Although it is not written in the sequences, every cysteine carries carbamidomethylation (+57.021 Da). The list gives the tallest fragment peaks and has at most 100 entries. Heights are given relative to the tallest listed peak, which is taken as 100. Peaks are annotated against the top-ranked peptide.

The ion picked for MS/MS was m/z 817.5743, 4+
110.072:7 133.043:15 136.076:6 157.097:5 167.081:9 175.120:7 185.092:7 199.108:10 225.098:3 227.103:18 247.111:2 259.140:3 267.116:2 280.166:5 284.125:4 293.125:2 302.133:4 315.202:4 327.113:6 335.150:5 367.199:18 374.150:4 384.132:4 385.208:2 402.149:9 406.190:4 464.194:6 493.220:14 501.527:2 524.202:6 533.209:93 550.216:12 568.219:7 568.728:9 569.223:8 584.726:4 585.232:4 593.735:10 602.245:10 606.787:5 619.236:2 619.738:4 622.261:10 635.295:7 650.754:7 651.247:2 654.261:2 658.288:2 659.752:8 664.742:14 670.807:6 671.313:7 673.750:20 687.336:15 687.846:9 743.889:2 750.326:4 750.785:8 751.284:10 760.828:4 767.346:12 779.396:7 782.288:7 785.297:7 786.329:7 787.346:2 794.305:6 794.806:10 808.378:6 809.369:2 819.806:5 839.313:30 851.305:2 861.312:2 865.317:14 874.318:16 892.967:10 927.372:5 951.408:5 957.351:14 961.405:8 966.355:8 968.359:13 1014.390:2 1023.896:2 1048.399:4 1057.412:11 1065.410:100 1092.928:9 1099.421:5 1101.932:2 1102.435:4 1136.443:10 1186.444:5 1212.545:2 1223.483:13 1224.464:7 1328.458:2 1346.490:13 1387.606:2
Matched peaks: 1065.410 y9 | 533.209 y9²⁺ | 839.313 y7 | 673.750 b11²⁺ | 227.103 int(PE) | 874.318 b15²⁺ | 133.043 Imm-C(cam) | 957.351 b17-H2O²⁺ | 664.742 b11-H2O²⁺ | 865.317 b15-H2O²⁺ | 493.220 y4 | 1346.490 b11 | 1223.483 y11 | 968.359 y8 | 767.346 b6 | 550.216 b9²⁺ | 1057.412 b19-H2O²⁺ | 622.261 y5 | 199.108 int(PE-CO) | 593.735 b10²⁺ | 794.806 b14²⁺ 13C | 751.284 b13²⁺ 13C | 1136.443 y10 | 568.728 y10²⁺ | 1092.928 b20-H2O²⁺ | 167.081 int(PS-H2O) | 961.405 y18²⁺ | 966.355 b17²⁺ | 750.785 b13²⁺ | 175.120 y1 | 782.288 y6 | 185.092 int(PS) | 785.297 b14-H2O²⁺ | 110.072 Imm-H | 464.194 b7²⁺ | 524.202 y9-H2O²⁺ | 794.305 b14²⁺ | 136.076 Imm-Y | 335.150 y2 | 157.097 int(PS-CO) | 927.372 b7 | 1186.444 b10 | 1099.421 b9 | 1048.399 y9-NH3 | 760.828 y14²⁺ | 406.190 y3 | 1102.435 b20²⁺ 13C | 585.232 b10-H2O²⁺ 13C | 284.125 int(PEG) | 584.726 b10-H2O²⁺ | 225.098 b2 | 654.261 b5 | 247.111 y4²⁺ | 1101.932 b20²⁺ | 1328.458 b11-H2O | 385.208 int(PSLS)
Best candidate: HSHYELCGDSCPGSCPSLSAPEGCESACR
Chance of being right: 99%
Next best: nothing close
Mods: only the fixed ones; Molecular formula: C128H195N41O50S5; Calculated mass: 3266.2580 Da; Explained intensity: 74%; Protein match: IgGFc-binding protein (FCGBP, Q9Y6R7); Order not fixed by the main ion series: H1-S2, H3-E5, G8-D9, P12-G13, P16-S17

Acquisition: The sample was obtained from Homo sapiens. Sample details: material: colorectal tissue, microdissected cells (FFPE); clinical group: normal mucosa. Acquired with HCD fragmentation.